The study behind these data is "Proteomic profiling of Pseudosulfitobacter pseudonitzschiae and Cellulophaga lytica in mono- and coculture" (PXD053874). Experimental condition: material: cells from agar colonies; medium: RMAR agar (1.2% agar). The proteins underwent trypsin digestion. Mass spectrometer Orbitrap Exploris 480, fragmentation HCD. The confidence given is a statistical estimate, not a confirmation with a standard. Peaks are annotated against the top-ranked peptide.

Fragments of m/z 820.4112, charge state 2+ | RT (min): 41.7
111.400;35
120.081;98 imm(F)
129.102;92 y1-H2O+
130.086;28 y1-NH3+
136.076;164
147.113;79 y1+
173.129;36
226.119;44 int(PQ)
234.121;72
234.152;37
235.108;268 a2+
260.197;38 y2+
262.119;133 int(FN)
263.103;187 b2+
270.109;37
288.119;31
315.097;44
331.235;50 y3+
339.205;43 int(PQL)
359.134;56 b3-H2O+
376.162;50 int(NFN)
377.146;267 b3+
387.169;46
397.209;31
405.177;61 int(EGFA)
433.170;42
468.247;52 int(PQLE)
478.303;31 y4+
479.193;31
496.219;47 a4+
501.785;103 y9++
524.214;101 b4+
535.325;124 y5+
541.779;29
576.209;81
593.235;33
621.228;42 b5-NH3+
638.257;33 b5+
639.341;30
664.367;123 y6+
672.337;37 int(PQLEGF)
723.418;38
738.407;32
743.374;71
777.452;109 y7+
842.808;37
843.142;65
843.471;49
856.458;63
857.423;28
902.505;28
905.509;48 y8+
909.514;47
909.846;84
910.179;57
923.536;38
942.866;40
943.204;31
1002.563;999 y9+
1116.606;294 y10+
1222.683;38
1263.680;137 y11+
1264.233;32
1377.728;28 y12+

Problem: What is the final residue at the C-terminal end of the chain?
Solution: Residue: lysine (K).

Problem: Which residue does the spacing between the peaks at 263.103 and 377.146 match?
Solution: The gap comes to 114.043. The residue that fits is asparagine (N), residue mass 114.043.

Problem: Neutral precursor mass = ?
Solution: 1638.808 Da, from (m/z − 1.00728) × 2.

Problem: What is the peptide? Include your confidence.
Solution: DFNFNPQLEGFAIK
ID confidence: 0.99

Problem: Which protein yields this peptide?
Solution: Carbamoyl-phosphate synthase, large subunit (Celly_0164, F0RGH4, Cellulophaga lytica), residues 886 to 899.

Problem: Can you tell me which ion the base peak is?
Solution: m/z 1002.563, ion y9+, the last 9 residues (PQLEGFAIK), charge 1+.

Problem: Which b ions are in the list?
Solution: b2, b3, b4 and b5.

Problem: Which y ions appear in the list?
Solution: y1, y2, y3, y4, y5, y6, y7, y8, y9, y10, y11 and y12.